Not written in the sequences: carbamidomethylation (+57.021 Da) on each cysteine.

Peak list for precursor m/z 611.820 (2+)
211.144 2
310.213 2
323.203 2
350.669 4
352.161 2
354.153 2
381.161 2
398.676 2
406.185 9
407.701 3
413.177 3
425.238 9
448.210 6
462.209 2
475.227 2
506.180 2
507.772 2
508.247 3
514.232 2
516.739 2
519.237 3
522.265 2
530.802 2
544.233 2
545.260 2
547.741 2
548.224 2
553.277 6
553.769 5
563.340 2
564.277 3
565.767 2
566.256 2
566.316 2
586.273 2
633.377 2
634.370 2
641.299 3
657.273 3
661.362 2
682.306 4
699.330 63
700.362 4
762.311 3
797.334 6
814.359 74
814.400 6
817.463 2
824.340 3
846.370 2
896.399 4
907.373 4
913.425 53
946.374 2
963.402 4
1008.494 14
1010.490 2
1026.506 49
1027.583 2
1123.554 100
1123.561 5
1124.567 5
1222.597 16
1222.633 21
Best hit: VPLVDHGVCAR 99%
Mods: only the fixed ones
Calculated monoisotopic mass: 1221.6288 Da
Explained intensity: 62%
Backbone bonds with an ion: 7 of 10
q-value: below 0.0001
Protein: Vitamin K-dependent protein C (proca, A0A8D0DA36)
Residues: 344-354
Neutral mass: 1221.625 Da
Peak labels: 211.144: PL internal; 310.213: b3; 352.161: VDH internal; 398.676: y7-H2O++; 406.185: y3; 425.238: PLVD internal; 448.210: y8-H2O++; 553.277: y10-H2O++; 553.769: y10-NH3++; 661.362: b6; 682.306: y6-NH3; 699.330: y6; 797.334: y7-NH3; 814.359: y7; 817.463: b8; 896.399: y8-NH3; 913.425: y8; 1008.494: y9-H2O; 1026.506: y9; 1123.561: y10; 1124.567: y10 13C; 1222.633: parent

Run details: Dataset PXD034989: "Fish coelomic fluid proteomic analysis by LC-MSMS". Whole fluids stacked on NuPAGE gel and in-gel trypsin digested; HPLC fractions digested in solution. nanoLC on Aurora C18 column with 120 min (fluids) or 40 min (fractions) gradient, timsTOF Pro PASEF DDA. Digestion enzyme: trypsin. MS/MS acquired on timsTOF Pro.